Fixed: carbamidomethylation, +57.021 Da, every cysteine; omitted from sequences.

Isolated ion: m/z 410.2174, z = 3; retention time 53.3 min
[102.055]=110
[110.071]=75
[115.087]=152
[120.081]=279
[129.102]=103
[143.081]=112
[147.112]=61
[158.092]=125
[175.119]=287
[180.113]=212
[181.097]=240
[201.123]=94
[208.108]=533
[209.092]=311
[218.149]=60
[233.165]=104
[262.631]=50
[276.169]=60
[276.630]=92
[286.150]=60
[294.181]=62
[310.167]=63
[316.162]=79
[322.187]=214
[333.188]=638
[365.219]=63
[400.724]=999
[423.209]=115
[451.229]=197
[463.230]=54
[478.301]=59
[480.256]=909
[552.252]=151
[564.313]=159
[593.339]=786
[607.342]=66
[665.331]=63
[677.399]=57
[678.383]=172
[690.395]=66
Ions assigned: 175.12 y_1 | 120.08 imm F | 322.19 y_2 | 451.23 y_3 | 564.31 y_4 | 552.25 b_4 | 158.09 y_1-NH3 | 423.21 b_3 | 102.06 a_1 | 276.63 b_4++ | 110.07 imm H | 665.33 b_5 | 286.15 b_2 | 677.40 y_5
Call: ERHELIEFR
Conf.: 98%
Could also be: none
Formula: C54H85N17O16
Mass error: -4.6 ppm
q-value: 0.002
From protein: Clathrin heavy chain (DPMN_010657, A0A9D4N2J7)
Location: 802-810
Observed mass: 1227.630 Da
Cleavage: one end was not made by the enzyme

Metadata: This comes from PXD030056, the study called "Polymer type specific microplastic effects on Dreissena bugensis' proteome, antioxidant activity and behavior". In terms of species, the sample is from Dreissena rostriformis bugensis. Sample details: material: digestive gland. Digestion enzyme: trypsin. For these measurements the instrument was Q Exactive HF-X.